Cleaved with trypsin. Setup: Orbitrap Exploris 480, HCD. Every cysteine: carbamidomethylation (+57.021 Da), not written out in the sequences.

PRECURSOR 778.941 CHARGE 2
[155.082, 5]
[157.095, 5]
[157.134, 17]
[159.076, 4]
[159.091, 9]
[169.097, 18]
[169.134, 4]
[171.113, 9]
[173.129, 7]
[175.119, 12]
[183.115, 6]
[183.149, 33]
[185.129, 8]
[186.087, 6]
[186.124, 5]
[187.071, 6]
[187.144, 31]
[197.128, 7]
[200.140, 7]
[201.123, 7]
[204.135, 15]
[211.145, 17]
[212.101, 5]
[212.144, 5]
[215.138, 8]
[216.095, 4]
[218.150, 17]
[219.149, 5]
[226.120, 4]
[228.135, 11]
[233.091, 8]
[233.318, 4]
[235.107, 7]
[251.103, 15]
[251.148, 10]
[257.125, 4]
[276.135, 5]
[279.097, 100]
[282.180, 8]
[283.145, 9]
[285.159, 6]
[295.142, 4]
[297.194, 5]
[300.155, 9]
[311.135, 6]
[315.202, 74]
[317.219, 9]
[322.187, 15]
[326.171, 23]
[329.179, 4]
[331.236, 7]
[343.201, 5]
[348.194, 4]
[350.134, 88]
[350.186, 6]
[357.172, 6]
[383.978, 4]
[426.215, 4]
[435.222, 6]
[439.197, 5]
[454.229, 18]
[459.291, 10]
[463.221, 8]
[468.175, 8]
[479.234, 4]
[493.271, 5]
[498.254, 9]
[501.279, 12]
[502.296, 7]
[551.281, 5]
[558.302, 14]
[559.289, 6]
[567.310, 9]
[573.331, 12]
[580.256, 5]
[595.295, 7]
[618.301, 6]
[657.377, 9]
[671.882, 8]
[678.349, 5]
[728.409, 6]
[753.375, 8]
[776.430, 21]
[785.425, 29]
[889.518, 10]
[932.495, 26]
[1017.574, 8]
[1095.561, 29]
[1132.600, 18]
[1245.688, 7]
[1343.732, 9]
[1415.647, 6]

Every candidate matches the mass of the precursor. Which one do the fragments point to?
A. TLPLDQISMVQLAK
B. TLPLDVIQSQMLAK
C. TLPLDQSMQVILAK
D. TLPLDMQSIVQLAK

Option A: TLPLDQISMVQLAK. Matched b and y ions stand at 11 for A, 8 for B, 9 for C and 9 for D.

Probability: 99%
Interpreted peaks: 187.144 = a2, 197.128 = b2-H2O, 200.140 = y2-H2O, 201.123 = y2-NH3, 215.138 = b2, 218.150 = y2, 331.236 = y3, 459.291 = y4, 671.882 = y12++, 728.409 = y13++, 776.430 = y7, 889.518 = y8, 1017.574 = y9, 1132.600 = y10, 1245.688 = y11